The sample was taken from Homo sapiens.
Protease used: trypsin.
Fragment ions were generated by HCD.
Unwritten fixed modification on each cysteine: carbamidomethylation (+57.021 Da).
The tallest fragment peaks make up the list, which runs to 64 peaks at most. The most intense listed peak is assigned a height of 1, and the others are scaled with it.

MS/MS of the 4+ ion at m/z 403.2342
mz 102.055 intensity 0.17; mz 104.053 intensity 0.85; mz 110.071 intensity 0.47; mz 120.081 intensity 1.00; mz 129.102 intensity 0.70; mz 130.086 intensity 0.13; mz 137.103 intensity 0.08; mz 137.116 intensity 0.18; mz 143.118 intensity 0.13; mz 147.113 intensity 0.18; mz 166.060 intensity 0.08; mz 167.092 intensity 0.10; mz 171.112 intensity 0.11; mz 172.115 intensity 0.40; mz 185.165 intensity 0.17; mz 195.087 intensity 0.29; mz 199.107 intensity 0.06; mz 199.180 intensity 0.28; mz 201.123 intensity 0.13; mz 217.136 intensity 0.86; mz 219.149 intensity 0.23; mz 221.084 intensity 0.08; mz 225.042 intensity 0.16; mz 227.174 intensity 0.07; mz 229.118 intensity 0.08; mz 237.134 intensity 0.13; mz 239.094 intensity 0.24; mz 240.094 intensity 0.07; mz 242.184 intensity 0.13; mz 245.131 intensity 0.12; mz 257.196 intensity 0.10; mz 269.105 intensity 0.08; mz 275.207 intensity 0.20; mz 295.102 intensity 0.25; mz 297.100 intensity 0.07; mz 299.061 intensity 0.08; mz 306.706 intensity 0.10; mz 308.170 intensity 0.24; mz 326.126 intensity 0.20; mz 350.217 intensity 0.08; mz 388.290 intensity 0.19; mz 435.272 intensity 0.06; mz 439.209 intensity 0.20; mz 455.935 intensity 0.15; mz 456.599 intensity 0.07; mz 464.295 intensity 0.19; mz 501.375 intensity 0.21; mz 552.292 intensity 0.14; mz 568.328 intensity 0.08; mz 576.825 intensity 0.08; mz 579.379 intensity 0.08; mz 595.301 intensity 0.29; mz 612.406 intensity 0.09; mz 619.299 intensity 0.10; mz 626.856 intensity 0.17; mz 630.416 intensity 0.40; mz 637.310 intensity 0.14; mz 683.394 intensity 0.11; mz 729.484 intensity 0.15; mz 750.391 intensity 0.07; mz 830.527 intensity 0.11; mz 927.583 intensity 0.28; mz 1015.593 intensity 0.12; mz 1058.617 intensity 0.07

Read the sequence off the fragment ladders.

With a charge of 4+, the precursor at m/z 403.2342 amounts to 1608.908 Da as a neutral molecule.

y series, read from the C-terminus, beginning at water plus a proton (19.018):
y1 147.113: +128.095 = K
y2 275.207: +128.094 = K
y3 388.290: +113.083 = L/I
y4 501.375: +113.085 = L/I
y5 630.416: +129.041 = E
y6 729.484: +99.068 = V
y7 830.527: +101.043 = T
y8 927.583: +97.056 = P
y9 1058.617: +131.034 = M
Subtracting the last y ion from MH+: 551.30 = an open gap

Reading from the N-terminal end, the b series starts at a proton (1.007):
b2 245.131: +244.124 = a gap that could be F + P, or L/I + M
b(n) 552.292: +307.161 = an open gap

So far the sequence reads {244.124}{307.161}MPTVELLKK, with masses in place of the unread parts. Any L could be I.

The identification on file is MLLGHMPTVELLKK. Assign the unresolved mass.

244.124: ML, 244.125 by calculation
307.161: LGH, 307.164 by calculation
Whole peptide: calculated 1608.910 Da, measured 1608.908.

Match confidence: very strong
Peak annotations: 102.055 Imm-E, 104.053 Imm-M, 110.071 Imm-H, 129.102 y1-H2O+, 130.086 y1-NH3+, 143.118 LG-CO internal, 147.113 y1+, 167.092 GH-CO internal, 171.112 LG internal, 195.087 GH internal, 199.107 PT internal, 199.180 LL-CO internal, 201.123 TV internal, 217.136 a2+, 227.174 LL internal, 229.118 VE internal, 242.184 LK internal, 245.131 b2+, 257.196 y2-H2O+, 269.105 HM internal, 275.207 y2+, 306.706 y5-H2O++, 308.170 LGH internal, 326.126 GHM internal, 388.290 y3+, 439.209 LGHM internal, 455.935 y12+++, 464.295 y8++, 501.375 y4+, 552.292 b5+, 612.406 y5-H2O+, 626.856 y11++, 630.416 y5+, 683.394 y12++, 729.484 y6+, 830.527 y7+, 927.583 y8+, 1058.617 y9+